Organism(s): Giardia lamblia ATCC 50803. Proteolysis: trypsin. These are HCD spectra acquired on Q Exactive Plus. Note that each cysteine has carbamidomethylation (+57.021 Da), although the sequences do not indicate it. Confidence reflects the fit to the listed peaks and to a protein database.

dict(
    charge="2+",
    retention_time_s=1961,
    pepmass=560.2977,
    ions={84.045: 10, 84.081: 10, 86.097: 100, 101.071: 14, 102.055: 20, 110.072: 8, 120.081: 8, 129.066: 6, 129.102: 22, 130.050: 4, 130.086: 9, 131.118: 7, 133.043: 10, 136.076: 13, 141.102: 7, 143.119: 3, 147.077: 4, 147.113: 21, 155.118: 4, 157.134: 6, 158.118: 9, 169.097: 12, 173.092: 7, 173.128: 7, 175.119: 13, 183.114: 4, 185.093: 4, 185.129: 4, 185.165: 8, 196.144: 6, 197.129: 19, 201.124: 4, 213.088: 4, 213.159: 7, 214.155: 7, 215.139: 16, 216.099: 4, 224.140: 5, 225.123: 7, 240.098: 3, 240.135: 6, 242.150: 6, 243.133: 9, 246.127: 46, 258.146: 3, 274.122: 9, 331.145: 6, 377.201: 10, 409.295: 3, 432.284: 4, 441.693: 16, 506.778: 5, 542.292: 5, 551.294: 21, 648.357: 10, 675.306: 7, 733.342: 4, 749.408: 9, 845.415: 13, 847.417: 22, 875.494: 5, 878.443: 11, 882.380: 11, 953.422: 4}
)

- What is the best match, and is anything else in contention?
    QLETSAITEK 99%

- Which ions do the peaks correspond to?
  imm E-H2O 84.045; imm K-NH3 84.081; imm L/I 86.097; a1 101.071; imm E 102.055; y1-H2O 129.102; y1-NH3 130.086; y1 147.113; a2 214.155; b2-H2O 224.140; b2-NH3 225.123; b2 242.150; y2-H2O 258.146; y3 377.201; prec-H2O^2 551.294; y6 648.357; y7 749.408; y8 878.443